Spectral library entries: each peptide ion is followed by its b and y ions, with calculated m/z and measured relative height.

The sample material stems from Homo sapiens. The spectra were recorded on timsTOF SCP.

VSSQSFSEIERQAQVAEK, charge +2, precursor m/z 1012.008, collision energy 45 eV
  (276.1554 | 100) <y2+>
  (347.1925 | 14) <y3+>
  (929.5163 | 85) <y8+>
  (1171.6429 | 75) <y10+>
  (1449.6969 | 9) <b13+>

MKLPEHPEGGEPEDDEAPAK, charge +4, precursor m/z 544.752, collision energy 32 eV
  (258.1448 | 25) <y5++>
  (260.1427 | 38) <b2+>
  (315.2027 | 100) <y3+>
  (373.1718 | 37) <y7++>
  (373.2268 | 70) <b3+>
  (386.2398 | 39) <y4+>
  (437.6931 | 34) <y8++>
  (470.2795 | 10) <b4+>
  (481.7419 | 22) <b8++>
  (486.2195 | 9) <y9++>
  (510.2526 | 49) <b9++>
  (515.2824 | 17) <y5+>
  (538.7633 | 80) <b10++>
  (579.2515 | 16) <y11++>
  (599.3221 | 27) <b5+>
  (603.2846 | 64) <b11++>
  (630.3093 | 37) <y6+>
  (736.3810 | 28) <b6+>
  (745.3363 | 32) <y7+>
  (874.3788 | 17) <y8+>
  (962.4764 | 28) <b8+>
  (971.4316 | 17) <y9+>

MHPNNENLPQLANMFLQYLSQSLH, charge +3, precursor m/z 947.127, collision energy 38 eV
  (356.1928 | 80) <y3+>
  (484.2514 | 73) <y4+>
  (488.2484 | 100) <y8++>
  (571.2834 | 19) <y5+>
  (588.2667 | 8) <b10++>
  (618.3246 | 67) <y10++>
  (644.8088 | 89) <b11++>
  (680.3273 | 89) <b12++>
  (683.8448 | 97) <y11++>
  (684.3675 | 43) <y6+>
  (737.3488 | 52) <b13++>
  (802.8690 | 31) <b14++>
  (837.3308 | 41) <b7+>
  (847.4308 | 29) <y7+>
  (876.4033 | 77) <b15++>
  (932.9453 | 50) <b16++>
  (945.4825 | 93) <y16++>
  (950.4149 | 62) <b8+>
  (975.4894 | 83) <y8+>
  (996.9745 | 60) <b17++>
  (1047.4677 | 82) <b9+>
  (1078.5062 | 82) <b18++>
  (1088.5735 | 36) <y9+>
  (1175.5262 | 58) <b10+>
  (1178.5643 | 57) <b20++>
  (1237.6102 | 49) <y21++>
  (1286.1096 | 51) <b22++>

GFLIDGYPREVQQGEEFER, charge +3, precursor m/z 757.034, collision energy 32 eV
  (318.1812 | 100) <b3+>
  (355.1612 | 39) <y5++>
  (431.2653 | 67) <b4+>
  (752.3630 | 64) <y12++>
  (766.3366 | 68) <y6+>
  (766.3770 | 34) <b7+>
  (862.4053 | 82) <y14++>
  (863.4298 | 76) <b8+>
  (919.9188 | 43) <y15++>
  (976.4609 | 50) <y16++>
  (1148.5735 | 28) <b10+>

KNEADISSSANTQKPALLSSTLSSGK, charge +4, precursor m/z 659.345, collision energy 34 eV
  (222.1161 | 9) <b4++>
  (378.1983 | 64) <y4+>
  (379.6876 | 98) <b7++>
  (491.2824 | 37) <y5+>
  (558.2518 | 100) <b5+>
  (559.2596 | 50) <b11++>
  (671.3359 | 22) <b6+>
  (679.3621 | 58) <y7+>
  (737.8602 | 42) <b14++>
  (766.3941 | 48) <y8+>
  (845.4000 | 54) <b8+>
  (851.9703 | 86) <y17++>
  (879.4782 | 67) <y9+>
  (1117.5120 | 30) <b11+>
  (1218.5597 | 28) <b12+>

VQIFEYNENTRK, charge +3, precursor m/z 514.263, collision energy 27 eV
  (341.2183 | 42) <b3+>
  (381.1987 | 100) <y6++>
  (518.3045 | 61) <y4+>
  (527.2516 | 50) <y8++>
  (600.7858 | 82) <y9++>
  (617.3293 | 33) <b5+>
  (647.3471 | 79) <y5+>
  (657.3279 | 48) <y10++>
  (721.3572 | 98) <y11++>
  (761.3900 | 45) <y6+>
  (924.4534 | 39) <y7+>
  (1053.4960 | 50) <y8+>
  (1200.5643 | 44) <y9+>